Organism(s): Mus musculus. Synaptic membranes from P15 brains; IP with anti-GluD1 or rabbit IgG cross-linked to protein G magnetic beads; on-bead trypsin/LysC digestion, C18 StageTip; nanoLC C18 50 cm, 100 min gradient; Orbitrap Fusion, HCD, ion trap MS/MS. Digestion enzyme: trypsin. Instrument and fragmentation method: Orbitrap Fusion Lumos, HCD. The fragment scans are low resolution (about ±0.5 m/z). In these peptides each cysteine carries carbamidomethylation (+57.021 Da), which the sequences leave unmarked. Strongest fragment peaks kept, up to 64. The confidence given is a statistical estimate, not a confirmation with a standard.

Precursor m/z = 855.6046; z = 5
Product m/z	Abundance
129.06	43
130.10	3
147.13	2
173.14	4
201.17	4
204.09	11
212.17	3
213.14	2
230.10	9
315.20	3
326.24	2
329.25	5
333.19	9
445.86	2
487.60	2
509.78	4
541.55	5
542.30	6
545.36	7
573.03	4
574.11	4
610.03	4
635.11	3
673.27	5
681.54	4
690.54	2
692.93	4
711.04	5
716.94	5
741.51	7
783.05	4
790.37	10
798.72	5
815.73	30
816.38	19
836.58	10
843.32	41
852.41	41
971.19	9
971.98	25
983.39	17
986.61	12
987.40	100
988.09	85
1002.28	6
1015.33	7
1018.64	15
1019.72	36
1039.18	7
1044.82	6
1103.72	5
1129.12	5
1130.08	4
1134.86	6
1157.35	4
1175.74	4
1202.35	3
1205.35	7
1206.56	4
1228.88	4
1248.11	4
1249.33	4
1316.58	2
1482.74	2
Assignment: VTKPDLVHQEAVDKEESYESSGEHESLTM(ox)ESLKPDEGK (0.98)
Formula: C180H285N47O71S | Share of listed intensity explained: 35% | Cleavages seen: 15 of 37 | From protein: Microtubule-associated protein 2 (Map2, P20357) | Order taken from the database: V1-T2, P4-H8, E10-A11, D13-E16, S17-Y18, S20-S26, L27-L32, P34-D35
Peak identities:
129.06  y1-H2O
147.13  y1
173.14  a2
201.17  b2
204.09  y2
315.20  y3-H2O
329.25  b3
333.19  y3
445.86  b8++
509.78  b9++
545.36  y5
610.03  b11++
673.27  y6
790.37  y14++ or y21+++
836.58  b15-H2O++
852.41  precursor-H2O^5
971.19  b26+++
986.61  y26+++
1018.64  b9
1019.72  y27+++
1039.18  y19++
1103.72  y20++
1228.88  y22++